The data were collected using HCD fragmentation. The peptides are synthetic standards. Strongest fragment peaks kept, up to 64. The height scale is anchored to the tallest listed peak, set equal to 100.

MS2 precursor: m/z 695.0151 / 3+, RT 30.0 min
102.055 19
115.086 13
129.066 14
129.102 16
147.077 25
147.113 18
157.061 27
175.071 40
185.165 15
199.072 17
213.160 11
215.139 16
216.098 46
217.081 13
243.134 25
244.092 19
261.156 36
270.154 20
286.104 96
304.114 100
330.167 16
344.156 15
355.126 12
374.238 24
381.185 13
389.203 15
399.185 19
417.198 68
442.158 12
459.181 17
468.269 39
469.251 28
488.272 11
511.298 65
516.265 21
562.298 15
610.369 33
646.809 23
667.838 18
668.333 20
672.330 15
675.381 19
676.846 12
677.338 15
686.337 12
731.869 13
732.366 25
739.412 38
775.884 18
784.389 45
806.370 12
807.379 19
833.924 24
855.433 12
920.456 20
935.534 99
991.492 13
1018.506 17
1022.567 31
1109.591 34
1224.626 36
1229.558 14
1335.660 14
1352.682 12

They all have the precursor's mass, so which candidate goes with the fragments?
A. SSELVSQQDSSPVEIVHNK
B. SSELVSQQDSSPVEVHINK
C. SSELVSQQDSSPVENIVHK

B: SSELVSQQDSSPVEVHINK.

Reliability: high, 99%
Ion assignments:
- immonium E, 102.055
- y1-H2O, 129.102
- a2, 147.077
- y1, 147.113
- b2-H2O, 157.061
- b2, 175.071
- internal-LV-CO, 185.165
- internal-SE-H2O, 199.072
- internal-LV, 213.160
- internal-EL-CO, 215.139
- internal-SQ, 216.098
- internal-SE, 217.081
- internal-EL, 243.134
- internal-QD, 244.092
- y2, 261.156
- b3-H2O, 286.104
- b3, 304.114
- internal-SEL, 330.167
- internal-SQQ, 344.156
- y3, 374.238
- a4, 389.203
- b4-H2O, 399.185
- b4, 417.198
- internal-SQQD, 459.181
- y8++, 468.269
- a5, 488.272
- y4, 511.298
- b5, 516.265
- internal-PVEVH, 562.298
- y5, 610.369
- y12-H2O++, 667.838
- y12-NH3++, 668.333
- internal-PVEVHI, 675.381
- y12++, 676.846
- y13-H2O++, 731.869
- y13-NH3++, 732.366
- y6, 739.412
- y14++, 784.389
- y15++, 833.924
- y8, 935.534
- y9, 1022.567
- y10, 1109.591
- y11, 1224.626
- y12-NH3, 1335.660
- y12, 1352.682